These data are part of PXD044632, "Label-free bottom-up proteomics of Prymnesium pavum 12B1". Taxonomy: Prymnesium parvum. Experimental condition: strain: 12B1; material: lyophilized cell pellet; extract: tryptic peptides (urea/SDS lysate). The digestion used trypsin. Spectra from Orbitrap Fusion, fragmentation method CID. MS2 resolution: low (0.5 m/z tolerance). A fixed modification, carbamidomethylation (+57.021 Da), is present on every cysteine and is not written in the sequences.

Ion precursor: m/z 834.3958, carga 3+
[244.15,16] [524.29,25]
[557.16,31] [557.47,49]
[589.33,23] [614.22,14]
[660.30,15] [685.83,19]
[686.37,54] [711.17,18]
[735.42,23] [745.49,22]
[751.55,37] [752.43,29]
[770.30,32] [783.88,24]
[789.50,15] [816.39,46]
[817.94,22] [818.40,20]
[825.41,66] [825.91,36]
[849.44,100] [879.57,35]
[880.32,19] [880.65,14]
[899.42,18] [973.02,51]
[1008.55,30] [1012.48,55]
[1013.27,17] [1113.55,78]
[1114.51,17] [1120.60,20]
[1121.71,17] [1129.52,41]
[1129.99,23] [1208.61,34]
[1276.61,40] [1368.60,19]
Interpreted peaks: 244.15 = y2 | 557.16 = y5 or y9++ | 685.83 = b15-H2O++ | 686.37 = y6 | 745.49 = b16++ | 817.94 = b17-H2O++ | 849.44 = y7 | 899.42 = b18-H2O++ | 973.02 = b19++ | 1012.48 = y8 | 1113.55 = y9 | 1114.51 = y9 isotope | 1120.60 = b22-H2O++ | 1129.52 = b22++ | 1276.61 = y10
Candidate sequences:
1. KPEGGLSAVGGNSAYTYYEPTDPK [90%]
Precursor error: -4.1 ppm; Bond coverage: 7 of 23; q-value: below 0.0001; Species: Prymnesium parvum